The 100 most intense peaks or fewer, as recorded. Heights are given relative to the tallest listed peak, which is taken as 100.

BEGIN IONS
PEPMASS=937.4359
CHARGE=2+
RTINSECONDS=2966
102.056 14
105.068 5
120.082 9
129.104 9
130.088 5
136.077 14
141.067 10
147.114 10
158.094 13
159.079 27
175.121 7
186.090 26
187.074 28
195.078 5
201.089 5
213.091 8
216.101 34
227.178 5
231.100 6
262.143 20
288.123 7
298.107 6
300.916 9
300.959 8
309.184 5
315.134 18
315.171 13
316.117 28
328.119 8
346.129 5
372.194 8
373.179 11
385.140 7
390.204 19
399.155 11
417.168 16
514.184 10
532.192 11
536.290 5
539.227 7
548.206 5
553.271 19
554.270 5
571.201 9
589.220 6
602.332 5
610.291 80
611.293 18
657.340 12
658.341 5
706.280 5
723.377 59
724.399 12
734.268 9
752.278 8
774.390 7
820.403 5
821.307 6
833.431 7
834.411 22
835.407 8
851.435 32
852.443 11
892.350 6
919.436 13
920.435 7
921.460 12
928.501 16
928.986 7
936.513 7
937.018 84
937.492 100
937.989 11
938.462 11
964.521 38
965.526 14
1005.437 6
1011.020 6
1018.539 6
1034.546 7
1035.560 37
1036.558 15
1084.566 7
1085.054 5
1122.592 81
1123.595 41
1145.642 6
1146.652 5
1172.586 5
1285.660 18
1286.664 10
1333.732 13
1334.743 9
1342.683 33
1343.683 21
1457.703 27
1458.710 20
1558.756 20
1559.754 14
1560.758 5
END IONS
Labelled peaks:
147.114: y1+
262.143: y2+
390.204: y3+
553.271: y4+
610.291: y5+
723.377: y6+
851.435: y7+
964.521: y8+
1035.560: y9+
1122.592: y10+
1285.660: y11+
1342.683: y12+
1457.703: y13+
1558.756: y14+
187.074: b2+
316.117: b3+
417.168: b4+
532.192: b5+
589.220: b6+
752.278: b7+
129.104: y1-H2O+
130.088: y1-NH3+
372.194: y3-H2O+
373.179: y3-NH3+
833.431: y7-H2O+
834.411: y7-NH3+
1018.539: y9-NH3+
298.107: b3-H2O+
399.155: b4-H2O+
514.184: b5-H2O+
571.201: b6-H2O+
734.268: b7-H2O+
821.307: b8-H2O+
892.350: b9-H2O+
1005.437: b10-H2O+
159.079: a2+
288.123: a3+
201.089: int AE
213.091: int ET-H2O
231.100: int ET
328.119: int ETD-H2O
346.129: int ETD
102.056: imm. E
136.077: imm. Y
554.270: y4+ iso1
611.293: y5+ iso1
835.407: y7-NH3+ iso1
852.443: y7+ iso1
965.526: y8+ iso1
1036.558: y9+ iso1
1123.595: y10+ iso1
1286.664: y11+ iso1
1343.683: y12+ iso1
1458.710: y13+ iso1
1559.754: y14+ iso1
1560.758: y14+ iso2
Candidate: N[+0.9840]AETDGYSALQLGYQDK
Reliability: 99%
Mods: deamidation on N1
Formula: C80H120N20O32
Monoisotopic mass: 1872.8378 Da
Share of listed intensity explained: 63%
Bonds covered: 15 of 16
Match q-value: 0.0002
Precursor neutral mass: 1872.857 Da
Order not fixed by the main ion series: N1-A2

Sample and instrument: Sample details: material: bacterial cells; medium: meat simulation medium; time: exponential growth phase. The proteins had been digested by trypsin. Recorded with HCD fragmentation (instrument: Q Exactive HF-X).